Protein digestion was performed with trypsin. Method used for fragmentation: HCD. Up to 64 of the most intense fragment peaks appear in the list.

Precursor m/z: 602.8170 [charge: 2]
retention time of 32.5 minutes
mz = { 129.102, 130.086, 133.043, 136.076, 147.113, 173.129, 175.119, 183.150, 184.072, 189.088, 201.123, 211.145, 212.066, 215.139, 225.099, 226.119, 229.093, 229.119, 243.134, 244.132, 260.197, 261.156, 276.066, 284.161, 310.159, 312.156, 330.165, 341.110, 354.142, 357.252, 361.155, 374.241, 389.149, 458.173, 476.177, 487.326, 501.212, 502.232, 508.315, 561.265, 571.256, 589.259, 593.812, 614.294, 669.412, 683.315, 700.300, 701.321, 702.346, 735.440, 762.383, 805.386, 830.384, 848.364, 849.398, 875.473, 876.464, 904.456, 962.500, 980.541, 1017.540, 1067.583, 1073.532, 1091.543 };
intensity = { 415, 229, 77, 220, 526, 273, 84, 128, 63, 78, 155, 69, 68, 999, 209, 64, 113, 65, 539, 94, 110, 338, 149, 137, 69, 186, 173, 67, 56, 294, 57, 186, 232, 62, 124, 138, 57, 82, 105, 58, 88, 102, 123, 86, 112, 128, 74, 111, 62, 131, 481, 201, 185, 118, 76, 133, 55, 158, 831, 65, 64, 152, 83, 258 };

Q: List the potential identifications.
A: IESIC(+57.02)DLLNK
Estimated probability: 0.99

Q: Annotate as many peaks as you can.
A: a2 at 215.139 | y8 at 962.500 | b2 at 243.134 | y1 at 147.113 | y6 at 762.383 | y1-H2O at 129.102 | y2 at 261.156 | internal-SI-CO at 173.129 | y9 at 1091.543 | internal-IC(+57.02)D at 389.149 | y1-NH3 at 130.086 | y3 at 374.241 | b3-H2O at 312.156 | b3 at 330.165 | internal-SI at 201.123 | internal-C(+57.02)D at 276.066 | y4 at 487.326 | y7 at 875.473 | precursor-H2O++ at 593.812 | y2-NH3 at 244.132 | y9-H2O at 1073.532 | internal-IC(+57.02)DL at 502.232 | immonium C(cam) at 133.043 | b6-H2O at 700.300 | internal-DL at 229.119 | internal-SIC(+57.02) at 361.155
Likely interfering peptide: HSEFISFPIK [z=2] - b2 at 225.099 | y2 at 260.197 | b3 at 354.142 | y3 at 357.252 | b4 at 501.212 | b5 at 614.294 | y8 at 980.541 | y9 at 1067.583